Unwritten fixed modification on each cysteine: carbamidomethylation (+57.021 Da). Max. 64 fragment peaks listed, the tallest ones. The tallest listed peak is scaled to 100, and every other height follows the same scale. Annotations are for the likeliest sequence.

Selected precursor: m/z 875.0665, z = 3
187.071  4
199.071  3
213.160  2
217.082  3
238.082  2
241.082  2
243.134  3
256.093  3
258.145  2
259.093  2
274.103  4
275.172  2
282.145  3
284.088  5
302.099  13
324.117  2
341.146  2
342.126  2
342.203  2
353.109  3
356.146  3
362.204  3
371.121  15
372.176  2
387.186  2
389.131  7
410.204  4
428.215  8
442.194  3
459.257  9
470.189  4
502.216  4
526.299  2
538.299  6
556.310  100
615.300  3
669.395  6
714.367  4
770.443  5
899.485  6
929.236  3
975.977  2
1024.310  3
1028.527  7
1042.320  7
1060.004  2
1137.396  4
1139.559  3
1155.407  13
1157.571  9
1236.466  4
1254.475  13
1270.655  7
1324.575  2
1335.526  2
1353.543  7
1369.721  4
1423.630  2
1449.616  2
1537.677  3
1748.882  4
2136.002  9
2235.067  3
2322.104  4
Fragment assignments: 187.07 GE internal, 199.07 ES-H2O internal, 213.16 LV internal, 217.08 ES internal, 241.08 EE-H2O internal, 243.13 LE internal, 258.15 y2-NH3+, 259.09 EE internal, 274.10 a3+, 275.17 y2+, 282.15 PPS internal, 284.09 b3-H2O+, 302.10 b3+, 342.20 DLL internal, 362.20 y3+, 371.12 b4-H2O+, 372.18 LEE internal, 387.19 ASDL internal, 389.13 b4+, 410.20 PPSQ internal, 459.26 y4+, 470.19 b5-H2O+, 538.30 y5-H2O+, 556.31 y5+, 669.40 y6+, 770.44 y7+, 899.49 y8+, 929.24 b9+, 1024.31 b10-H2O+, 1028.53 y9+, 1042.32 b10+, 1137.40 b11-H2O+, 1139.56 y10-H2O+, 1155.41 b11+, 1157.57 y10+, 1236.47 b12-H2O+, 1254.48 b12+, 1270.66 y11+, 1335.53 b13-H2O+, 1353.54 b13+, 1369.72 y12+, 2136.00 y19+, 2235.07 y20+, 2322.10 y21+
Suggested sequence: DGESVDASDLLVVLEEETLPPSQK + an iron(III) ion in place of three protons (+52.911 Da) (site open) [0.90]

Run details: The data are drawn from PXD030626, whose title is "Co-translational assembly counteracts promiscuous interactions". organism=Saccharomyces cerevisiae. Proteolysis was carried out with trypsin. Note that the instrument was Orbitrap Fusion Lumos. The peak lists were processed by MaxQuant, which moves fragments of known charge to their 1+ m/z.